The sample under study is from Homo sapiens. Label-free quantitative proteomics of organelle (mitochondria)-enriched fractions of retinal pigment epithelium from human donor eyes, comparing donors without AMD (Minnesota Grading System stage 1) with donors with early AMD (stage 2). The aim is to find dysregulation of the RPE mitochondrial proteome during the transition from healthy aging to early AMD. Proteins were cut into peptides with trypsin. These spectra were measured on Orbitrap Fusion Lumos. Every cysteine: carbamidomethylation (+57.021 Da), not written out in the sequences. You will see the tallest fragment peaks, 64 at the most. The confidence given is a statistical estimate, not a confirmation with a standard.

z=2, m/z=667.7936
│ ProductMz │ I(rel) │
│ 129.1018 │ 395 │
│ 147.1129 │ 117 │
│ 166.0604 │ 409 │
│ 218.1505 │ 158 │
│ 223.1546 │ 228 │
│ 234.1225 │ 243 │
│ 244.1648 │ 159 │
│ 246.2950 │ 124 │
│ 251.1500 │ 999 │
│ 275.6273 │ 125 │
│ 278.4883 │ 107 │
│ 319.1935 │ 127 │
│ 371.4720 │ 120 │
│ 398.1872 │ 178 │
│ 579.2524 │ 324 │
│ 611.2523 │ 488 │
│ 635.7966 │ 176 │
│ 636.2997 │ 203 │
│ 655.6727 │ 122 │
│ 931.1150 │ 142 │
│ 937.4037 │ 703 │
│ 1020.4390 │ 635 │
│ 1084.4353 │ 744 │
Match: IHM[+15.9949]GSCAENTAK - 99%
Precursor error: -2.1 ppm
Intensity explained: 78%
Backbone bonds with an ion: 6 of 11
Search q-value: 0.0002
From protein: Acetyl-CoA acetyltransferase, mitochondrial (ACAT1, P24752)
Position in protein: 191-202
Species: Homo sapiens
Residues the ladder does not order: G4-N9
Fragment assignments:
129.1018 → y1-18
147.1129 → y1
218.1505 → y2
223.1546 → a2
251.1500 → b2
319.1935 → y3
398.1872 → b3
579.2524 → y11-64(2+)
611.2523 → y11(2+)
635.7966 → parent-64(2+)
636.2997 → parent-64(2+) isotope
937.4037 → y9
1020.4390 → y10-64
1084.4353 → y10